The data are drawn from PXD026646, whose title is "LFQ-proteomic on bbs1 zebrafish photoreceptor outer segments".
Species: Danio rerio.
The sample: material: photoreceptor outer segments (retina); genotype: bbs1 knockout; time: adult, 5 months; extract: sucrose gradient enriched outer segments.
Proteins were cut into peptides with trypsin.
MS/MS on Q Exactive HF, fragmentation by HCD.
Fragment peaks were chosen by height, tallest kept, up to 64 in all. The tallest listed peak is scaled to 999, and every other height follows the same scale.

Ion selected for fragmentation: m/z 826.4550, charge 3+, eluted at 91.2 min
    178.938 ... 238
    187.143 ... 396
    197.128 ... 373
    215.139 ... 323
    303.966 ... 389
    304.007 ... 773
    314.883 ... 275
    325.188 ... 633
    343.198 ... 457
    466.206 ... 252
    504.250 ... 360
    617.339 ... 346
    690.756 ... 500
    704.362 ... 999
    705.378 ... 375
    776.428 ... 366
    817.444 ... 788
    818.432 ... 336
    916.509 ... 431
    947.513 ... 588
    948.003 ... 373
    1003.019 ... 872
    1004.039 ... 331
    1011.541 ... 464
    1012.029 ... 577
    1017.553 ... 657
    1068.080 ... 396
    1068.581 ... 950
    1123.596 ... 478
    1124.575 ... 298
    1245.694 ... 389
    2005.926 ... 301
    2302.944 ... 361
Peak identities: y6 at 704.362, y19^2+ isotope at 1068.581, y18-NH3^2+ at 1003.019, y7 at 817.444, y9 at 1017.553, b3-H2O at 325.188, y17^2+ at 947.513, y20-NH3^2+ at 1123.596, y18^2+ at 1011.541, b3 at 343.198, y8 at 916.509, y19^2+ at 1068.080, a2 at 187.143, b2-H2O at 197.128, y14^2+ at 776.428, y4 at 504.250, y5 at 617.339, b2 at 215.139
Possible peptides:
1) ITQLQNLDGLHNLTVLSIQSNR 99%
Calculated monoisotopic mass: 2476.3398 Da; Share of listed intensity explained: 63%; Cleavages seen: 11 of 21; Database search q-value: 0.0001; Organism: Danio rerio; Observed mass: 2476.343 Da; Order not shown by the fragments: I1-T2, N6-D8, G9-L13, Q19-R22